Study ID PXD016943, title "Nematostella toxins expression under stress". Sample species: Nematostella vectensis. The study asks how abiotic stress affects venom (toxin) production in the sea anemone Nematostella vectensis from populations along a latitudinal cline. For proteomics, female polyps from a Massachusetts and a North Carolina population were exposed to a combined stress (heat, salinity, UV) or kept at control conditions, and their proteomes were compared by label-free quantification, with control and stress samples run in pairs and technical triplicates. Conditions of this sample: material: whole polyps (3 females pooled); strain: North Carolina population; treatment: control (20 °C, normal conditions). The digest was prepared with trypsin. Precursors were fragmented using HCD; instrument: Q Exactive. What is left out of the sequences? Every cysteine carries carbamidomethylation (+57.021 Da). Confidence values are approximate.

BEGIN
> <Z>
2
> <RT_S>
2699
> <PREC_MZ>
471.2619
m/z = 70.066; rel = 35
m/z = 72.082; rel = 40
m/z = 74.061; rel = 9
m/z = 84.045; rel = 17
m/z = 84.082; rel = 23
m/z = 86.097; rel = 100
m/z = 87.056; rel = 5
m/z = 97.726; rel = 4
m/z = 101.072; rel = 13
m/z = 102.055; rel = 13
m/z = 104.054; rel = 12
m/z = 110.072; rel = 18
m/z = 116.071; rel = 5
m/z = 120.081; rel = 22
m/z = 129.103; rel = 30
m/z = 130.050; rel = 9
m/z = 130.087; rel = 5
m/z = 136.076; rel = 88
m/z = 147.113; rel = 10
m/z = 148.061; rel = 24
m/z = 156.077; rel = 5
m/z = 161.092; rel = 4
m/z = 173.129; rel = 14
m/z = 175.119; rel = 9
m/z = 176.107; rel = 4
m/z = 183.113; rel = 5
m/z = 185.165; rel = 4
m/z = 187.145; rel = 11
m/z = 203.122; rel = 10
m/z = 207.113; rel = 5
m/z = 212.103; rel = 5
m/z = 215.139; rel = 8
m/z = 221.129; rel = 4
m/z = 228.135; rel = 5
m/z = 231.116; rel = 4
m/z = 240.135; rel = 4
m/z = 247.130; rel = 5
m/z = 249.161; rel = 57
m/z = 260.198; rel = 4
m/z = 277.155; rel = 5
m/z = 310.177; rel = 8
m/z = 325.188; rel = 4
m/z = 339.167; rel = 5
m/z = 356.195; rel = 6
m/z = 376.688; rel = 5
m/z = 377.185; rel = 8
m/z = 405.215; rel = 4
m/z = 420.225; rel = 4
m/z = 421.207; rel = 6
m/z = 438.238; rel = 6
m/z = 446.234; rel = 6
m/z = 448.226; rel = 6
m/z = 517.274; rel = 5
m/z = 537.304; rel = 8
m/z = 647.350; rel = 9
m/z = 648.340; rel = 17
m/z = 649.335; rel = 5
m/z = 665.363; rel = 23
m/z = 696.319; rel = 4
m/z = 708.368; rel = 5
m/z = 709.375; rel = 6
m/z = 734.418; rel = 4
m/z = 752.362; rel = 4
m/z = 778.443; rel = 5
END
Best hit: YIQVQYK
Confidence in the match: very high
Runners-up: n/a
Molecular formula: C45H68N10O12; Calculated mass: 940.5018 Da; Precursor mass error: +7.9 ppm; Explained intensity: 59%; Bonds covered: 6 of 6; Stretches of unproven order: none
Fragment annotation:
147.113: y1
310.177: y2
438.238: y3
537.304: y4
665.363: y5
778.443: y6
277.155: b2
405.215: b3
129.103: y1-H2O
130.087: y1-NH3
420.225: y3-H2O
421.207: y3-NH3
648.340: y5-NH3
249.161: a2
228.135: internal-QV
356.195: internal-QVQ
72.082: immonium V
84.045: immonium Q-NH3
84.082: immonium K-NH3
86.097: immonium L/I
101.072: immonium Q
136.076: immonium Y